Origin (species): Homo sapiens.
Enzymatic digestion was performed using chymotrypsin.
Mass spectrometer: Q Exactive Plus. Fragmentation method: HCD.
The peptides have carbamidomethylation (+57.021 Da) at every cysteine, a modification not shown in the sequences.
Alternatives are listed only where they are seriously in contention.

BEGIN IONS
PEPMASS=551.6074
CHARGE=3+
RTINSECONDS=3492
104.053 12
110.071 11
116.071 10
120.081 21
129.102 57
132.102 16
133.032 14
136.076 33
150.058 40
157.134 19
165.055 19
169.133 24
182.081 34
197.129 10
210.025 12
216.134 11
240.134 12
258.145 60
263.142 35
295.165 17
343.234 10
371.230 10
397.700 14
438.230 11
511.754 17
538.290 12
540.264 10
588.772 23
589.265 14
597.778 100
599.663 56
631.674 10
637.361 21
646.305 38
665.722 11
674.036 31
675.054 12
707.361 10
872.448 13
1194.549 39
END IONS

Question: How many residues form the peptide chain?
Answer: Residues: 15.

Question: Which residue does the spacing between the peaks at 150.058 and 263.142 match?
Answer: A gap of 113.084 fits leucine or isoleucine (L/I), residue mass 113.084.

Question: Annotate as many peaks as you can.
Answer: b11++ = 597.778, int(VAS) = 258.145, y1 = 150.058, b11 = 1194.549, b12++ = 646.305, y2 = 263.142, int(PV-CO) = 169.133, b11-H2O++ = 588.772, b9++ = 511.754, b11-NH3++ = 589.265, b7++ = 397.700, immonium M = 104.053, int(VAS-H2O) = 240.134, immonium H = 110.071, b8-H2O++ = 438.230, b6 = 707.361, int(PV) = 197.129, b10++ = 540.264

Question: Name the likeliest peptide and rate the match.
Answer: NRHEVASVEGDPVIM
Chance of being right: 0.99